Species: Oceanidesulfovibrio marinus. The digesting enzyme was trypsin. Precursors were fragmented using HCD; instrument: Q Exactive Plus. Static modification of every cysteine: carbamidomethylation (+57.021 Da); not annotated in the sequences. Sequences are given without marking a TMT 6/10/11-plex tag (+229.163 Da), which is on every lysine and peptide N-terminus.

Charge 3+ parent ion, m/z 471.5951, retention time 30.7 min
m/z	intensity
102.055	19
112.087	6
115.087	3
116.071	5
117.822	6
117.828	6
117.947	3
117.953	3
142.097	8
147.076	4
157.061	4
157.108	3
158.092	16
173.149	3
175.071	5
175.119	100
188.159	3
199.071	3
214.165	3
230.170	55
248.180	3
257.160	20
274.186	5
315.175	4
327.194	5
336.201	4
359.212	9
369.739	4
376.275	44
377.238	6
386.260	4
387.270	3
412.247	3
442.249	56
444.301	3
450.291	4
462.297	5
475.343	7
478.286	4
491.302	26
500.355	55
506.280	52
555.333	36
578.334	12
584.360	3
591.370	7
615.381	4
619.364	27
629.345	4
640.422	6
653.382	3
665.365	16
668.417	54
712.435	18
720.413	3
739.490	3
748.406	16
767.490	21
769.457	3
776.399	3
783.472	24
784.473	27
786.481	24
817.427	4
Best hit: FEIESSDK (firm)
Mods: only the fixed ones; Elemental formula: C57[13C]8H103N11[15N]2O21; Calculated mass: 1411.7601 Da; Precursor error: +2.4 ppm; Explained intensity: 33%; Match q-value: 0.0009; Source protein: Cold-shock protein (DQK91_18365, A0A6P1ZFT7); Location: 50-57; Organism: Oceanidesulfovibrio marinus; Measured neutral mass: 1411.763 Da; Residues the ladder does not order: none
Labelled peaks: 102.055 = Imm-E; 230.170 = tag ion; 376.275 = y1; 377.238 = b1; 478.286 = a2; 491.302 = y2; 506.280 = b2; 578.334 = y3; 591.370 = a3; 619.364 = b3; 665.365 = y4; 720.413 = a4; 748.406 = b4; 776.399 = y5-H2O; 817.427 = b5-H2O